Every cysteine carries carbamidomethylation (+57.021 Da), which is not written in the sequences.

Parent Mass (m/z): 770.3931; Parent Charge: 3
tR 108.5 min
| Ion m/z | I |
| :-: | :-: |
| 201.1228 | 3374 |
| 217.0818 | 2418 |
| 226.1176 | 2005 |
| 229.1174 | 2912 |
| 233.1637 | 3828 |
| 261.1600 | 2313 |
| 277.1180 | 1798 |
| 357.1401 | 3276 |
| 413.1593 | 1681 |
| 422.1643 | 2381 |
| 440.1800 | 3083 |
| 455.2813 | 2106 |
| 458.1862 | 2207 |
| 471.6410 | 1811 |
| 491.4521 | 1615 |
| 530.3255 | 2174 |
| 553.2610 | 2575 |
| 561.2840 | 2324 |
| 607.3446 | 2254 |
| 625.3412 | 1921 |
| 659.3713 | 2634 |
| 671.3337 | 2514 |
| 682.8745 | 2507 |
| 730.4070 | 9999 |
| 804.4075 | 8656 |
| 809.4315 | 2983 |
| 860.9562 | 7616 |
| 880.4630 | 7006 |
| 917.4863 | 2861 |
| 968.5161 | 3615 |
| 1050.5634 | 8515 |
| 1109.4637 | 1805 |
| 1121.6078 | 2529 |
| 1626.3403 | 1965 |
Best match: TDGTTILGADDKAGLAAMFEAIK [99%]
Modified residues: none
Formula: C100H165N25O35S
Calculated monoisotopic mass: 2308.1621 Da
Matched intensity: 50%
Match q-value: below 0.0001
Taxon: Bacillus subtilis
Observed mass: 2308.157 Da
Residues the ladder does not order: T1-D2, G3-T5, G8-D10, G14-L15, A17-M18, F19-K23
Explained peaks:
607.34,y5
809.43,y7
880.46,y8
1050.56,y10
1121.61,y11
625.34,y12++
682.87,y13++
804.41,y16++
860.96,y17++
917.49,y18++
217.08,b2
357.14,b4-H2O
458.19,b5-H2O
277.12,internal FE

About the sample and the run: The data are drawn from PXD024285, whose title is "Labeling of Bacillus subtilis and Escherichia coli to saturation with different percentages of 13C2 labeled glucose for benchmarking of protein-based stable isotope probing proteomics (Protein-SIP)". Species listed for the study: Escherichia coli and Bacillus subtilis subsp. subtilis 6051-HGW. Experimental condition: strain: ATCC 6051; material: cells; medium: Bacillus minimal medium with glucose; treatment: glucose-2-13C labeling; dose: 0% 13C2 glucose (natural abundance). The digest was prepared with trypsin. MS2 spectra: HCD, acquired on Q Exactive Plus.